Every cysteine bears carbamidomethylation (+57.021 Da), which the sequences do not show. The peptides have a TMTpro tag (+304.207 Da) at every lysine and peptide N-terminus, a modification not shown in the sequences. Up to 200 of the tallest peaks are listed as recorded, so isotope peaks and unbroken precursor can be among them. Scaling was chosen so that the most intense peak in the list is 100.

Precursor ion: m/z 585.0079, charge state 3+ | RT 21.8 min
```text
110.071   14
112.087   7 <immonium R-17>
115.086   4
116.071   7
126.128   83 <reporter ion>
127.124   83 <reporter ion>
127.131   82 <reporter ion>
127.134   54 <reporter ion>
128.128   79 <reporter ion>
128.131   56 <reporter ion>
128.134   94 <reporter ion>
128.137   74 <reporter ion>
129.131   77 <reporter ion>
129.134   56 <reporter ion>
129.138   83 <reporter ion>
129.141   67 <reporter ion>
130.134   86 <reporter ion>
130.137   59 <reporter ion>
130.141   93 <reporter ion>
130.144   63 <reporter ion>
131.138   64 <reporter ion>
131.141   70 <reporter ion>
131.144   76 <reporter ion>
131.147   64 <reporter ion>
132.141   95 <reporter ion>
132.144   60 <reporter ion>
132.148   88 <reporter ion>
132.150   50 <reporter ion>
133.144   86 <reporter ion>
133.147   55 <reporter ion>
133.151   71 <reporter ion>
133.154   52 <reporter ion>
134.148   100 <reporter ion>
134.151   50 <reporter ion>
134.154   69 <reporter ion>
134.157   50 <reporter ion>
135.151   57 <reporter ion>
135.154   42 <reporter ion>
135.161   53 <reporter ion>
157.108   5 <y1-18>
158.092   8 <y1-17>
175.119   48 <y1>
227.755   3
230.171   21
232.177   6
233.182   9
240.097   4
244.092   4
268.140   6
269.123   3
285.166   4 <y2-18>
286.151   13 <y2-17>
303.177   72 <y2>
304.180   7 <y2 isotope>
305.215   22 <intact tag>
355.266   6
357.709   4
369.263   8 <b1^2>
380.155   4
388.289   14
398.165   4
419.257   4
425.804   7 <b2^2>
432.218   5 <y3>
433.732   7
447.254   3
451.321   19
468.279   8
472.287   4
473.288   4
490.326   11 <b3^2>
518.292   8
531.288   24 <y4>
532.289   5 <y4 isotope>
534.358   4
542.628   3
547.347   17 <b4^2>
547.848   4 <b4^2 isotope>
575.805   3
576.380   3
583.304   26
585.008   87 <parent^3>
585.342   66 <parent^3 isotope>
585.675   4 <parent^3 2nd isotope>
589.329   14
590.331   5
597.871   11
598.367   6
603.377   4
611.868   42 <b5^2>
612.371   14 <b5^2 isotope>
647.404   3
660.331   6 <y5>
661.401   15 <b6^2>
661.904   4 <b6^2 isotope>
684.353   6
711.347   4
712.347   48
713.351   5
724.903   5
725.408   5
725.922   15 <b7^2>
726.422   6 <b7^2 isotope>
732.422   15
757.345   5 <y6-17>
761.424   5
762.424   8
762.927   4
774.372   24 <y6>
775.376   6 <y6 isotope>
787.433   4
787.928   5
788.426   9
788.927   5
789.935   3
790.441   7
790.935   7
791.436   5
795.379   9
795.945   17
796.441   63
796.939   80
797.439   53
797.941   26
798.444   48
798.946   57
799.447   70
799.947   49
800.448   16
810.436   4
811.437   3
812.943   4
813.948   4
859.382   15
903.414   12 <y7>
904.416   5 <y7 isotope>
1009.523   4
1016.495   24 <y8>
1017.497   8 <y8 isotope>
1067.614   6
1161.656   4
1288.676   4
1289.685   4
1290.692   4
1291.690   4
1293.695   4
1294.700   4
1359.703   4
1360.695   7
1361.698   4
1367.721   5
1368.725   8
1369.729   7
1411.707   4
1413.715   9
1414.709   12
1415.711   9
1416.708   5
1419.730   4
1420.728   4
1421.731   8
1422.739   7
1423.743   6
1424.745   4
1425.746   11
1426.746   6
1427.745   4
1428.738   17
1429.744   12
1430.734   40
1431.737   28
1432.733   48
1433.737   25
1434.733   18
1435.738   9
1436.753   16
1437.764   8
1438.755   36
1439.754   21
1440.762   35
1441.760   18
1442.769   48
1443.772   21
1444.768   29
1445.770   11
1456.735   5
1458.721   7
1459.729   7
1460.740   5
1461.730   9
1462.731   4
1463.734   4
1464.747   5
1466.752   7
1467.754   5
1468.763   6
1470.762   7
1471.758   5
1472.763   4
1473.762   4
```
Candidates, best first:
1) KLENEVEQR (0.99)
Calculated mass: 1752.0027 Da
Error: -0.5 ppm
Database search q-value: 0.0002
Source protein: Nucleoprotein TPR (TPR, P12270)
Residues: 854-862
Taxon: Homo sapiens
Observed mass: 1752.002 Da

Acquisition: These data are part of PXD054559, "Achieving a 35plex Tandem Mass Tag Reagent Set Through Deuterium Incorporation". Taxonomy: Homo sapiens. Conditions of this sample: material: cells. The digestion used trypsin. Fragmentation type: HCD.